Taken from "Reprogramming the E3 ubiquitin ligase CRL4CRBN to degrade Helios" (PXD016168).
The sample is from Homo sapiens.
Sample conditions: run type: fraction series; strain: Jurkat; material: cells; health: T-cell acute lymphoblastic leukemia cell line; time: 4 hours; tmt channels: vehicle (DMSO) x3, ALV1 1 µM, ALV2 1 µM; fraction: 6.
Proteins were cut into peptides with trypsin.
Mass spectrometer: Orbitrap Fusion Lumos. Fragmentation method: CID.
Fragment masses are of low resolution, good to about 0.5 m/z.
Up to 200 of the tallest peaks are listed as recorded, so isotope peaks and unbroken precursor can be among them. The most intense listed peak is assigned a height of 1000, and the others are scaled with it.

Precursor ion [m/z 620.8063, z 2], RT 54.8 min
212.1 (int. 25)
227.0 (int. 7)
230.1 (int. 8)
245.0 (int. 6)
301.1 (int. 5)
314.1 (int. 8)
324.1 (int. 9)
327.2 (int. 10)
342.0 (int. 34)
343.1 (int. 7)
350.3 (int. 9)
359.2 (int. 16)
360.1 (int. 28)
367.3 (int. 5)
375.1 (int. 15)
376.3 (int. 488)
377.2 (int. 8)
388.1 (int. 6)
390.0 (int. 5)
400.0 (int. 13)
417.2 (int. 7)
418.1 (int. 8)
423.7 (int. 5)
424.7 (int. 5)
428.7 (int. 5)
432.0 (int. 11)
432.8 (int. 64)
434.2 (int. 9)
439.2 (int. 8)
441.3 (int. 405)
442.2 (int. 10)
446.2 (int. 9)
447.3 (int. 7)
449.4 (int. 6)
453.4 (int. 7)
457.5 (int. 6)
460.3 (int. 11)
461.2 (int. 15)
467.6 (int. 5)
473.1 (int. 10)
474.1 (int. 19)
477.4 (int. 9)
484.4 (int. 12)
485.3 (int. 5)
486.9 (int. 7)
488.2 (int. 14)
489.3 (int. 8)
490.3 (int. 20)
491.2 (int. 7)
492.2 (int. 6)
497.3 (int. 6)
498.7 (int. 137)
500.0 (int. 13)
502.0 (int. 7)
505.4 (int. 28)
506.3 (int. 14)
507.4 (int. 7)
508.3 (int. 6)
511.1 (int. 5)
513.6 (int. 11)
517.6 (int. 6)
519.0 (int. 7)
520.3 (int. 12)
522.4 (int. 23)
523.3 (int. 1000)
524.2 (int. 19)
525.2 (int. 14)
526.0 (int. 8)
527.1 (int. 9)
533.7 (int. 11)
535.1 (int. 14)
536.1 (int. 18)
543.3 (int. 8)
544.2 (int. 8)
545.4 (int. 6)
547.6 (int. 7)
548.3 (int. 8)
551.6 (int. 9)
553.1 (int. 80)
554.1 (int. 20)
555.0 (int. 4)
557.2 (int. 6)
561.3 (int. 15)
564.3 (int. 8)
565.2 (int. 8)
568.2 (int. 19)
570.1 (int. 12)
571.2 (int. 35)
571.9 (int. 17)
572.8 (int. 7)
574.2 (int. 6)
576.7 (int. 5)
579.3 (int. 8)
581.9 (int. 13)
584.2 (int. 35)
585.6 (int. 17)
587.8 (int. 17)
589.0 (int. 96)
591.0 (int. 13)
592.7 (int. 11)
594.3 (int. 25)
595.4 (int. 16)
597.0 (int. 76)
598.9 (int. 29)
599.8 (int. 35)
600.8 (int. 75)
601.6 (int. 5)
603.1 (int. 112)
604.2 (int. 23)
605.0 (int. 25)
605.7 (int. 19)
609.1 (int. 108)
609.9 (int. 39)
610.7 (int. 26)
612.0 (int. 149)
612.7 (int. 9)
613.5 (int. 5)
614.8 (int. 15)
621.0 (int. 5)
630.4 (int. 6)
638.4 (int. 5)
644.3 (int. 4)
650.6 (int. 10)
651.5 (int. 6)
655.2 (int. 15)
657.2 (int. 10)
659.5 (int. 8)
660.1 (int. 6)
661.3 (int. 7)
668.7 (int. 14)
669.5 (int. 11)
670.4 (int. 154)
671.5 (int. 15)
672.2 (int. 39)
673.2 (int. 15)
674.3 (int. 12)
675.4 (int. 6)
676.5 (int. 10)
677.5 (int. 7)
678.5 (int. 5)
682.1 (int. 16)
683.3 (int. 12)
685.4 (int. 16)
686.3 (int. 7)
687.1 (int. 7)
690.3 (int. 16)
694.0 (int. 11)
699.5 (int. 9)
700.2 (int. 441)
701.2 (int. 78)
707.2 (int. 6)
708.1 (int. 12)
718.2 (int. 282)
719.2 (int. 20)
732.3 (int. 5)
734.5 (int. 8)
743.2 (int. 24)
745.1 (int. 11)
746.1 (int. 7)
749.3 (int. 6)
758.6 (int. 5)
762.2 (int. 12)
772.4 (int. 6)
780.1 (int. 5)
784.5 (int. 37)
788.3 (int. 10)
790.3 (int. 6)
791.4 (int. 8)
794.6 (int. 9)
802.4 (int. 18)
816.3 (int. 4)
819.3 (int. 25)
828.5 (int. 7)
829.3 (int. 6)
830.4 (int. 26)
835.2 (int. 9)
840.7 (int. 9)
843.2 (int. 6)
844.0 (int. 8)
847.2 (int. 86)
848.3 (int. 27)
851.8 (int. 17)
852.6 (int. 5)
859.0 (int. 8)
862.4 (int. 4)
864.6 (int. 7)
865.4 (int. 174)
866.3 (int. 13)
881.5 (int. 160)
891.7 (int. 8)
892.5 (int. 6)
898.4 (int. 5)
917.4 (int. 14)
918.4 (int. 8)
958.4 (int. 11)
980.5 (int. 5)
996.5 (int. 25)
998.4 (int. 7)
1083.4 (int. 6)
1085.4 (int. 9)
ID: EDDPNFFK[TMT6plex]
Probability: 0.99
Molecular formula: C54[13C]4H82N11[15N]O18 | Mass error: +0.5 ppm | Bond coverage: 6 of 7 | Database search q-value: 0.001 | Measured neutral mass: 1239.598 Da | Stretches of unproven order: E1-D2
Explained peaks: 342.0 is b3-H2O; 360.1 is b3; 376.3 is y1; 377.2 is y1 M+1; 441.3 is y5++; 498.7 is y6++; 505.4 is y2-H2O; 523.3 is y2; 524.2 is y2 M+1; 553.1 is b5-H2O; 571.2 is b5; 612.0 is parent-H2O++; 670.4 is y3; 671.5 is y3 M+1; 700.2 is b6-H2O; 718.2 is b6; 719.2 is b6 M+1; 784.5 is y4; 847.2 is b7-H2O; 865.4 is b7; 866.3 is b7 M+1; 881.5 is y5; 996.5 is y6